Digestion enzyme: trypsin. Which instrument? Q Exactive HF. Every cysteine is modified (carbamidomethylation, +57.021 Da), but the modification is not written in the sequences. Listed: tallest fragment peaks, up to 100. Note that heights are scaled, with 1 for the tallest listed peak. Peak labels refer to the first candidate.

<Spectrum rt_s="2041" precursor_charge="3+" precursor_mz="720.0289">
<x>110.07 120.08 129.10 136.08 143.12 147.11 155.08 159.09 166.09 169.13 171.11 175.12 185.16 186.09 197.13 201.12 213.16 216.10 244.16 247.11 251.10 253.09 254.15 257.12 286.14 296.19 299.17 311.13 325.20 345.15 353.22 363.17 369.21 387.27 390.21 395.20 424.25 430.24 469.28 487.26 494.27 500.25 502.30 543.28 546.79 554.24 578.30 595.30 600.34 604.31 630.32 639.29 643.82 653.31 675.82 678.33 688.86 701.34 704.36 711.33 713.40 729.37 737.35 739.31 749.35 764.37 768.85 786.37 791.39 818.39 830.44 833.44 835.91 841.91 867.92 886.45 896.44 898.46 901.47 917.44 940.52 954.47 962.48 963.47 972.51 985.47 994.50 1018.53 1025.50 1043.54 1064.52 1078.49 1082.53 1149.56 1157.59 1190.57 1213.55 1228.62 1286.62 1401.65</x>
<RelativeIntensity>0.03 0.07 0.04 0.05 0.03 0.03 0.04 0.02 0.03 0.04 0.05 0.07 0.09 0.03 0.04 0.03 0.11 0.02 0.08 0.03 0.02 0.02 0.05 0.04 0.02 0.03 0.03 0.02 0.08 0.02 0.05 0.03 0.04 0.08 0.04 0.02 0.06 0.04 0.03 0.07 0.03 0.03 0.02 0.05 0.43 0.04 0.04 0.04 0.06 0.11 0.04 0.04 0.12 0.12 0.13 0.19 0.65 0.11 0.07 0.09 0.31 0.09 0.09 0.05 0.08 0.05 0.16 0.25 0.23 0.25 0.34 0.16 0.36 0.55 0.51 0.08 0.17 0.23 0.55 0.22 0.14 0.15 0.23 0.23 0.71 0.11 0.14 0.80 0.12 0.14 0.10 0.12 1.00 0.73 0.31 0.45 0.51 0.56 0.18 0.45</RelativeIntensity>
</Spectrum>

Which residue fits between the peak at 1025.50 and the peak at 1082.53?
The step is 57.03; glycine (G) has residue mass 57.02 and matches it.

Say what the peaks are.
175.12 [y1]; 387.27 [y3]; 1025.50 [y9]; 1082.53 [y10]; 1213.55 [y11]; 675.82 [y12++]; 768.85 [y14++]; 818.39 [y15++]; 867.92 [y16++]; 917.44 [y17++]; 994.50 [y19++]; 171.11 [b2]; 424.25 [b5]; 833.44 [y7-CH4SO]; 1018.53 [y10-CH4SO]; 1064.52 [y10-H2O]; 1149.56 [y11-CH4SO]; 643.82 [y12-CH4SO++]; 1401.65 [y13-CH4SO]; 962.48 [y19-CH4SO++]; 985.47 [y19-H2O++]; 143.12 [a2]; 186.09 [GGA internal]; 254.15 [GPV internal]; 257.12 [GGAA internal]; 286.14 [VAD internal]; 296.19 [PVV internal]; 353.22 [GPVV internal]; 110.07 [imm(H)]; 136.08 [imm(Y)]

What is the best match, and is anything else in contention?
* VAGPVVVADHMGGAAM(+15.99)YELVR, probability 98%

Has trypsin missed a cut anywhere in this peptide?
Missed sites: 0.

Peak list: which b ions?
b2 and b5.

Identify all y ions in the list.
y1, y3, y9, y10, y11, y12, y14, y15, y16, y17 and y19.

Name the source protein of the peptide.
H(+)-transporting two-sector ATPase (PPAR00522_LOCUS7494, A0A6U0VAK8, Polytomella parva), residues 15 to 35.